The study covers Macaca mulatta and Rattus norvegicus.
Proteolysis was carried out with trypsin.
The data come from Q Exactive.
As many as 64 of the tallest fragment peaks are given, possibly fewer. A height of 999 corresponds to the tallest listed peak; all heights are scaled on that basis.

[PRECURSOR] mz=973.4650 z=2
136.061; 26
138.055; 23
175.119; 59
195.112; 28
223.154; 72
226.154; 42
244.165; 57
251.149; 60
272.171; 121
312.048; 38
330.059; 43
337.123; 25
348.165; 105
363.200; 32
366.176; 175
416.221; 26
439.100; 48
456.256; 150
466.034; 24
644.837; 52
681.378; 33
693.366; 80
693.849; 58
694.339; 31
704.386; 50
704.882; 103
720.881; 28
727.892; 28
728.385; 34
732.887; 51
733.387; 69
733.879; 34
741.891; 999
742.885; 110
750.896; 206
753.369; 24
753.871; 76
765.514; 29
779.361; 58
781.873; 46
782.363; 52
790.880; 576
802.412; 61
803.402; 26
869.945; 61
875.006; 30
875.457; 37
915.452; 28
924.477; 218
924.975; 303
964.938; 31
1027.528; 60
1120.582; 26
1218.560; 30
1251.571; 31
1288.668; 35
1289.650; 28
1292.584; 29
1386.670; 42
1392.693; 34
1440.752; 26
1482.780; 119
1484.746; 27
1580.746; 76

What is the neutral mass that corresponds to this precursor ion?
M = (m/z − 1.00728) × 2 = 1944.915 Da.

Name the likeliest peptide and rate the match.
1) HIDPPPAPVQDRS(ph)PSPR (prob. 95%)
2) HIDPPPAPVQDRSPS(ph)PR (prob. 5%)

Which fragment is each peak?
175.119: y1, 195.112: int. PP, 223.154: a2, 251.149: b2, 272.171: y2, 348.165: b3-H2O, 363.200: int. PPPA, 366.176: b3, 456.256: y4, 644.837: y12-H3PO4++, 681.378: y6-H3PO4, 693.366: y13-H3PO4++, 741.891: y14-H3PO4++, 779.361: y6, 781.873: y14-H2O++, 782.363: y14-NH3++, 790.880: y14++, 1120.582: y10-H3PO4, 1218.560: y10, 1288.668: y12-H3PO4, 1392.693: b13-H3PO4, 1482.780: y14-H3PO4, 1580.746: y14

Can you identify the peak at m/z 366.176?
m/z 366.176 is assigned as b3, that is, the first 3 residues (HID), charge 1+.

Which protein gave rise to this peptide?
Microtubule-associated protein 1B (EGK_16567, G7MU92, Macaca mulatta), residues 2197 to 2213; the same sequence is also encoded elsewhere (other genes: 1).

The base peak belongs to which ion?
The peak at m/z 741.891 comes from y14-H3PO4++, that is, the last 14 residues (PPPAPVQDRSPSPR), charge 2+ after loss of phosphoric acid.